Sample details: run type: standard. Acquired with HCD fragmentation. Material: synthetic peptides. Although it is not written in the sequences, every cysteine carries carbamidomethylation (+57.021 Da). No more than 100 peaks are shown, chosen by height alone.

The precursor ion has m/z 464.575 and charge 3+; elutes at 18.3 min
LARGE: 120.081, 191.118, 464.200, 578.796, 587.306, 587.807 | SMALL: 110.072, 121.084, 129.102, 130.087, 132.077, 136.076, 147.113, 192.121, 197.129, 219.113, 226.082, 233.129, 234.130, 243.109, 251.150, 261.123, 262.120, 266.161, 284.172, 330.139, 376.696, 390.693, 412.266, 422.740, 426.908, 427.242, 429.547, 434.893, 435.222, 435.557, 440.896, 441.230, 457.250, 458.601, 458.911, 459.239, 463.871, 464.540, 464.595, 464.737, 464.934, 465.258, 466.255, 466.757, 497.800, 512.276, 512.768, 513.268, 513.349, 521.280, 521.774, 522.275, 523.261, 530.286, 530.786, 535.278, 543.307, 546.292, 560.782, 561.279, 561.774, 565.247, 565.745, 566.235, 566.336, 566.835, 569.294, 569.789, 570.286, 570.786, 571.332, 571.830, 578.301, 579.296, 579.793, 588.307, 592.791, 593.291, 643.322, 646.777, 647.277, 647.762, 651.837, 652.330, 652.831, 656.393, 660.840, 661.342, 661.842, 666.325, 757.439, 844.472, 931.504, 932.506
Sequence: AFNQSSTLMKHK
How sure: 99%
Bonds covered: 11 of 11
Ions assigned: 110.072 is imm. H | 120.081 is imm. F | 121.084 is imm. F isotope | 129.102 is y1-H2O | 130.087 is y1-NH3 | 147.113 is y1 | 191.118 is a2 | 192.121 is a2 isotope | 219.113 is b2 | 243.109 is internal NQ | 262.120 is internal FN | 266.161 is y2-H2O | 284.172 is y2 | 330.139 is internal NQS | 412.266 is y3 | 422.740 is y7^2+ | 440.896 is y11^3+ | 441.230 is y11^3+ isotope | 457.250 is y8-H2O^2+ | 466.255 is y8^2+ | 466.757 is y8^2+ isotope | 521.280 is y9-H2O^2+ | 521.774 is y9-NH3^2+ | 522.275 is y9-NH3^2+ isotope | 530.286 is y9^2+ | 530.786 is y9^2+ isotope | 543.307 is y4 | 578.301 is y10-H2O^2+ | 578.796 is y10-NH3^2+ | 579.296 is y10-NH3^2+ isotope | 579.793 is y10-NH3^2+ 2nd isotope | 587.306 is y10^2+ | 587.807 is y10^2+ isotope | 588.307 is y10^2+ 2nd isotope | 651.837 is y11-H2O^2+ | 652.330 is y11-NH3^2+ | 652.831 is y11-NH3^2+ isotope | 656.393 is y5 | 660.840 is y11^2+ | 661.342 is y11^2+ isotope | 661.842 is y11^2+ 2nd isotope | 757.439 is y6 | 844.472 is y7 | 931.504 is y8 | 932.506 is y8 isotope